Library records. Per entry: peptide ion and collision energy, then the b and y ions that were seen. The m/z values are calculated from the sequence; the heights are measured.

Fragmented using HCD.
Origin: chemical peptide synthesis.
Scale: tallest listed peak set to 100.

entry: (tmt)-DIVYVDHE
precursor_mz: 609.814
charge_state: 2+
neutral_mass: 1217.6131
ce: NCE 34
MZ: [148.060, 285.119, 345.197, 400.146, 458.281, 499.215, 536.287, 557.350, 662.278, 720.413, 819.481, 934.508]
h: [2, 66, 29, 26, 33, 7, 26, 73, 6, 64, 21, 100]
ion: ["y1", "y2", "b1", "y3", "b2", "y4", "b7++", "b3", "y5", "b4", "b5", "b6"]

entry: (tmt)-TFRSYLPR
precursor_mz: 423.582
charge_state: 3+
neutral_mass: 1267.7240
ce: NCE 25
MZ: [136.589, 175.119, 193.132, 272.172, 274.663, 317.697, 331.218, 361.213, 385.256, 396.230, 442.745, 469.764, 478.286, 499.287, 547.813, 548.319, 635.351, 884.483]
h: [2, 48, 2, 43, 3, 53, 18, 14, 37, 3, 24, 8, 23, 100, 22, 45, 66, 2]
ion: ["y2++", "y1", "y3++", "y2", "y4++", "b3++", "b1", "b4++", "y3", "y6++", "b5++", "y7++", "b2", "b6++", "b7++", "y4", "y5", "b5"]

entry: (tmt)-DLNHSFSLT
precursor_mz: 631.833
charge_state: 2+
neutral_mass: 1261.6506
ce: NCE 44
MZ: [120.066, 233.150, 345.197, 355.195, 398.711, 458.281, 472.245, 515.761, 572.324, 709.383]
h: [2, 2, 28, 42, 21, 20, 1, 1, 100, 4]
ion: ["y1", "y2", "b1", "b4++", "b5++", "b2", "b6++", "b7++", "b3", "b4"]

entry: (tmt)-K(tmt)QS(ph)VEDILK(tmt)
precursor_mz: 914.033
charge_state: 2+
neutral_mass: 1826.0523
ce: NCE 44
MZ: [376.276, 489.360, 587.428, 602.444, 715.487, 717.471, 846.513, 945.582]
h: [100, 42, 64, 43, 26, 14, 8, 6]
ion: ["y1", "y2", "b1", "y3", "b2", "y4", "y5", "y6"]

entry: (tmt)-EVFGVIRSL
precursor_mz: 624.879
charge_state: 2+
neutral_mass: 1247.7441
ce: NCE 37
MZ: [132.102, 219.134, 359.213, 375.235, 458.281, 488.319, 515.816, 559.332, 587.388, 605.350, 644.409, 662.371, 761.440, 791.477, 874.524, 890.546]
h: [9, 24, 88, 15, 44, 9, 61, 19, 3, 23, 23, 87, 100, 29, 25, 38]
ion: ["y1", "y2", "b1", "y3", "b2", "y4", "b7++", "b8++", "y5", "b3", "y6", "b4", "b5", "y7", "b6", "y8"]

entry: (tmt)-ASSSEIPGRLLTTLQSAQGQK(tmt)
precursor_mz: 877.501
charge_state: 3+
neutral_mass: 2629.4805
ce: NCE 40
MZ: [301.207, 376.276, 388.239, 475.271, 504.334, 557.806, 561.356, 562.303, 614.348, 670.890, 689.414, 691.346, 721.414, 760.451, 771.938, 804.430, 828.480, 847.484, 892.509, 914.036, 936.025, 958.504, 970.578, 971.544, 975.542, 1035.573, 1064.084, 1078.615, 1088.626, 1114.605, 1122.131, 1128.113, 1165.647, 1189.674, 1227.689, 1290.721, 1403.806, 1784.011]
h: [35, 65, 18, 11, 16, 13, 48, 13, 3, 6, 28, 100, 3, 22, 13, 96, 10, 36, 18, 18, 8, 17, 16, 9, 20, 11, 5, 5, 10, 9, 5, 4, 11, 10, 4, 10, 4, 3]
ion: ["b1", "y1", "b2", "b3", "y2", "b9++", "y3", "b4", "b10++", "b11++", "y4", "b5", "b12++", "y5", "b13++", "b6", "b14++", "y6", "b15++", "y15++", "b16++", "b8", "y16++", "b17++", "y7", "b18++", "b19++", "y18++", "y8", "b9", "y19++", "b20++", "y20++", "y9", "b10", "y10", "y11", "b15"]

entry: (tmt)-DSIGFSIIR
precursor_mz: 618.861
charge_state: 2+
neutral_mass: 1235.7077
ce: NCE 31
MZ: [175.119, 288.203, 345.197, 401.287, 432.229, 488.319, 545.313, 602.335, 635.388, 692.409, 749.403, 805.493, 836.435, 892.525, 949.519, 1062.603]
h: [98, 6, 44, 4, 21, 6, 25, 34, 4, 36, 33, 18, 100, 78, 79, 45]
ion: ["y1", "y2", "b1", "y3", "b2", "y4", "b3", "b4", "y5", "y6", "b5", "y7", "b6", "y8", "b7", "b8"]

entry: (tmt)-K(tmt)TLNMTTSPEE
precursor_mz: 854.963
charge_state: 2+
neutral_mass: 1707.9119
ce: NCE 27
MZ: [277.103, 374.156, 461.188, 523.825, 562.235, 574.349, 587.428, 624.873, 663.283, 668.389, 688.476, 781.437, 801.560, 915.603, 1046.643, 1147.691, 1248.739, 1335.771]
h: [6, 100, 22, 10, 2, 25, 7, 40, 2, 72, 3, 30, 4, 6, 6, 8, 9, 18]
ion: ["y2", "y3", "y4", "b5++", "y5", "b6++", "b1", "b7++", "y6", "b8++", "b2", "b10++", "b3", "b4", "b5", "b6", "b7", "b8"]